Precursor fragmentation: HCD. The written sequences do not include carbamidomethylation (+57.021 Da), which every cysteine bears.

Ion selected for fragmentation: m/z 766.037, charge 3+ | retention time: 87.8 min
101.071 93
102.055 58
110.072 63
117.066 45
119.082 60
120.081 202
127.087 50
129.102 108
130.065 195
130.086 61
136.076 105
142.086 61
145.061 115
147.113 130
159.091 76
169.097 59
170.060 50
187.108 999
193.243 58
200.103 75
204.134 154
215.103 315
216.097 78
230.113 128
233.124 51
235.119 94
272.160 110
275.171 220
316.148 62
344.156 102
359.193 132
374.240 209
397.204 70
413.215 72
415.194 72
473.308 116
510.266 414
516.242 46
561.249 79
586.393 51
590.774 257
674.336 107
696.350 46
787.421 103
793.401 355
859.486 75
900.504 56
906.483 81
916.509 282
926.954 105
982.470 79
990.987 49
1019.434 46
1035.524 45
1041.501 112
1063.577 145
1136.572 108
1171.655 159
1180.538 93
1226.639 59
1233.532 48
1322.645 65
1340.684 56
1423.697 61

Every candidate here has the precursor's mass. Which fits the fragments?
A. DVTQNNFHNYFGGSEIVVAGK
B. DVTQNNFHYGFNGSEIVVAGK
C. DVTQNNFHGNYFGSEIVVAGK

Best fit: A

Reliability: 99%
Peak identities:
101.07: imm. Q
102.06: imm. E
110.07: imm. H
117.07: int GS-CO
120.08: imm. F
129.10: y1-H2O
130.09: y1-NH3
136.08: imm. Y
145.06: int GS
147.11: y1
187.11: a2
204.13: y2
215.10: b2
230.11: int TQ
275.17: y3
316.15: b3
344.16: int TQN
374.24: y4
473.31: y5
586.39: y6
859.49: y9
916.51: y10
926.95: y17^2
982.47: y18-NH3^2
990.99: y18^2
1041.50: y19^2
1063.58: y11
1226.64: y12
1233.53: b10
1340.68: y13